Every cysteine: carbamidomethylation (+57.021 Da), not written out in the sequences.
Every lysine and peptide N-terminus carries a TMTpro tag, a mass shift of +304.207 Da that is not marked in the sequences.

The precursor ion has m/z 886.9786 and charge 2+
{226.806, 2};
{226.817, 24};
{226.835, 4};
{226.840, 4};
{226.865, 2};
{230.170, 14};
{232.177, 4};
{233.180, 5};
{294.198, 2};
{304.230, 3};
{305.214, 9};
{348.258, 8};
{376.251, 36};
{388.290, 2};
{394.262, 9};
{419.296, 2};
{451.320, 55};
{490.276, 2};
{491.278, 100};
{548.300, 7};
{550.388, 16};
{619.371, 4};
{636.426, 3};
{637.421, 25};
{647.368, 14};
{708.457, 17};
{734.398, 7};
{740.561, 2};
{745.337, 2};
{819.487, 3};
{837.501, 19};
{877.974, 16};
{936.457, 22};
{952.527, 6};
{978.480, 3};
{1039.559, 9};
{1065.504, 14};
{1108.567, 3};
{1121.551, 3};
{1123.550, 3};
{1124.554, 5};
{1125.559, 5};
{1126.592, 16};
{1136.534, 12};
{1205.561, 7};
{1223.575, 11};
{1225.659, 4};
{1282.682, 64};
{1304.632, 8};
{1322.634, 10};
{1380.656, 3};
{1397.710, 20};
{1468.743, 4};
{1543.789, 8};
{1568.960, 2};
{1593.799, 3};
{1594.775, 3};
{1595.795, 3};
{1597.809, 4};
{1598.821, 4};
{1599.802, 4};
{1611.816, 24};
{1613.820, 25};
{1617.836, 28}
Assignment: AN(deam)GVSSDEASVK
Confidence: 0.99
Modified residues: deamidation on N2; Error: -1.3 ppm; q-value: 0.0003; Source protein: Chalcone isomerase domain-containing protein (Bd1761, Q6MM80); Position in protein: 144-155; Species: Bdellovibrio bacteriovorus; Measured neutral mass: 1771.943 Da; Order not fixed by the main ion series: none
Peak labels: [(305.214, "intact tag"), (348.258, "a(1)"), (376.251, "b(1)"), (451.320, "y(1)"), (491.278, "b(2)"), (548.300, "b(3)"), (550.388, "y(2)"), (619.371, "a(4)"), (637.421, "y(3)"), (647.368, "b(4)"), (708.457, "y(4)"), (734.398, "b(5)"), (819.487, "y(5)-H2O"), (837.501, "y(5)"), (877.974, "precursor-H2O++"), (936.457, "b(7)"), (952.527, "y(6)"), (1039.559, "y(7)"), (1065.504, "b(8)"), (1126.592, "y(8)"), (1136.534, "b(9)"), (1205.561, "b(10)-H2O"), (1223.575, "b(10)"), (1225.659, "y(9)"), (1282.682, "y(10)"), (1304.632, "b(11)-H2O"), (1322.634, "b(11)"), (1397.710, "y(11)")]

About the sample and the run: Enzymatic digestion was performed using trypsin. The instrument was Orbitrap Fusion Lumos.